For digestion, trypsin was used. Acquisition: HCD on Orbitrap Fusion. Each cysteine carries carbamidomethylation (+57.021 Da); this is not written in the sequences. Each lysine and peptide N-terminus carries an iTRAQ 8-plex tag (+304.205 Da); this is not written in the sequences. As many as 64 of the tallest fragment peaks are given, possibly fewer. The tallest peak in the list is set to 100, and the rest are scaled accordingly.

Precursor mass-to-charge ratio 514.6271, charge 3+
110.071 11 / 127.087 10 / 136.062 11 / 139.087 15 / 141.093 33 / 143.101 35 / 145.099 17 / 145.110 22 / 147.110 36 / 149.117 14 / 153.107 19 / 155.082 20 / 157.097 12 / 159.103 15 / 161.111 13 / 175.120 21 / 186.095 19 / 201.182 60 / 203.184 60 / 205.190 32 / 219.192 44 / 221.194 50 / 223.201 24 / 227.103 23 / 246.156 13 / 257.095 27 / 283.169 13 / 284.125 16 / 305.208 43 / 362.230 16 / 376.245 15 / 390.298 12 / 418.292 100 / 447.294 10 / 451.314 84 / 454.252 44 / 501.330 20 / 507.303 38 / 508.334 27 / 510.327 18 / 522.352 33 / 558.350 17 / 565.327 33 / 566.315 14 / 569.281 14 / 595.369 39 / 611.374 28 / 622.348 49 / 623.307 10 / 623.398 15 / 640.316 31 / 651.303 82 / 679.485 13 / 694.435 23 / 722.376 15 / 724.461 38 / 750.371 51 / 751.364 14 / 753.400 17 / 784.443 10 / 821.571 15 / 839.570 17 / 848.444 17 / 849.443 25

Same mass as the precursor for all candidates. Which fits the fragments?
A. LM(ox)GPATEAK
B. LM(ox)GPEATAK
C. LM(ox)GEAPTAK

B; LM(ox)GPEATAK.

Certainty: 99%
Matched peaks:
305.208 intact tag
390.298 a1+
418.292 b1+
451.314 y1+
501.330 b2-CH4SO+
522.352 y2+
558.350 b3-CH4SO+
565.327 b2+
622.348 b3+
623.398 y3+
694.435 y4+
784.443 b5-CH4SO+
848.444 b5+